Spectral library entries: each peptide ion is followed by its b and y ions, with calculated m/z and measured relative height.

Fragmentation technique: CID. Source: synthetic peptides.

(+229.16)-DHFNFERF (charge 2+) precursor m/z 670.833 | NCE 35
BEGIN PEAKS
322.187 (220) "y2"
345.197 (880) "b1"
356.674 (10) "y5++"
372.187 (170) "b4++"
430.208 (10) "y6++"
445.722 (130) "b5++"
451.230 (40) "y3"
482.256 (170) "b2"
498.738 (70) "y7++"
510.243 (130) "b6++"
588.293 (520) "b7++"
598.298 (610) "y4"
629.324 (160) "b3"
712.341 (130) "y5"
743.367 (170) "b4"
859.410 (160) "y6"
890.436 (120) "b5"
996.469 (1000) "y7"
1019.478 (350) "b6"
END PEAKS

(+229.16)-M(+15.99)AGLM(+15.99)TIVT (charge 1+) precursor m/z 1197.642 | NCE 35
BEGIN PEAKS
377.206 (20) "b1"
448.243 (20) "b2"
505.264 (20) "b3"
618.348 (60) "b4"
765.384 (70) "b5"
821.444 (10) "y8"
866.431 (100) "b6"
979.515 (490) "b7"
1078.584 (1000) "b8"
END PEAKS

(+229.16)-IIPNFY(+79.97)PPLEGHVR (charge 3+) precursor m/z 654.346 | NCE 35
BEGIN PEAKS
343.254 (30) "b1"
404.227 (70) "y7++"
411.246 (10) "y3"
452.754 (1000) "y8++"
456.338 (210) "b2"
468.268 (60) "y4"
553.391 (10) "b3"
574.268 (80) "y9++"
597.310 (90) "y5"
667.434 (160) "b4"
710.394 (30) "y6"
753.350 (40) "y12++"
807.447 (160) "y7"
809.893 (20) "y13++"
814.502 (190) "b5"
844.426 (20) "b12++"
893.960 (30) "b13++"
904.500 (420) "y8"
1057.532 (400) "b6"
1147.530 (20) "y9"
END PEAKS